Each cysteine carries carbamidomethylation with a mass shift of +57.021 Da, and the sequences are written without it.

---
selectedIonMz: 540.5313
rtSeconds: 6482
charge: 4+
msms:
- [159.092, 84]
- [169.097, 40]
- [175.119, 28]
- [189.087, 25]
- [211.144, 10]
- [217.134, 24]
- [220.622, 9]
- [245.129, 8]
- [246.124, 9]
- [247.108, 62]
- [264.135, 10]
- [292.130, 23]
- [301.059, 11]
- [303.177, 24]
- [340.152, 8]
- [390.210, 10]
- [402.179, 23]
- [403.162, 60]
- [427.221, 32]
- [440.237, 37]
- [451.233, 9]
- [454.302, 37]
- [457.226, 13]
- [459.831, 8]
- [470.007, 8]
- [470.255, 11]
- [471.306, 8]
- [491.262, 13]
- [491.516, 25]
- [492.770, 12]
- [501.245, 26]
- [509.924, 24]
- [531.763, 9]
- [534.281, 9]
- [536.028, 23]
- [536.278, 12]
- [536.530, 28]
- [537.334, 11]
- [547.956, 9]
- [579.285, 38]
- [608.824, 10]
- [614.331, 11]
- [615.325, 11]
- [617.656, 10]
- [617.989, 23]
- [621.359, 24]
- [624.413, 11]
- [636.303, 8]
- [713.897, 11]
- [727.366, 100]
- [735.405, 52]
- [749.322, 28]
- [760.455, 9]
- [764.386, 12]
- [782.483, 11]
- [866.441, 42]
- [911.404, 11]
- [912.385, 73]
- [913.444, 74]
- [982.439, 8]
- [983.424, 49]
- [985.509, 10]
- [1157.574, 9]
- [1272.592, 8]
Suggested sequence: QYQVLKQNPFWWTHQR
Reliability: confident
Mods: none
Elemental formula: C102H143N29O24
Monoisotopic mass: 2158.0861 Da
Error: +4.6 ppm
Explained intensity: 49%
Protein match: Pre-mRNA-processing-splicing factor 8 (PRPF8, Q6P2Q9)
Location: 1444-1459
Species: Homo sapiens
Measured neutral mass: 2158.096 Da
Residues whose order the peaks leave open: Q1-Y2, Q3-L5, K6-Q7, P9-F10, W12-T13
Identified fragments: Imm-W at 159.092, y1+ at 175.119, internal-PF-CO at 217.134, y3++ at 220.622, internal-PF at 245.129, a2+ at 264.135, b2+ at 292.130, y2+ at 303.177, b3-H2O+ at 402.179, b3-NH3+ at 403.162, y3+ at 440.237, y6++ at 457.226, b8-H2O++ at 492.770, b4-H2O+ at 501.245, y11+++ at 509.924, precursor-H2O++++ at 536.028, precursor-NH3++++ at 536.278, precursor-NH3++++ isotope at 536.530, y8++ at 579.285, b5-H2O+ at 614.331, y9++ at 636.303, y5+ at 727.366, y11++ at 764.386, y6+ at 913.444, b8-NH3+ at 985.509, y8+ at 1157.574

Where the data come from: The biological material was derived from Homo sapiens. Experimental condition: strain: HEK293T; material: cells. The proteins underwent trypsin digestion. The data were collected using HCD fragmentation.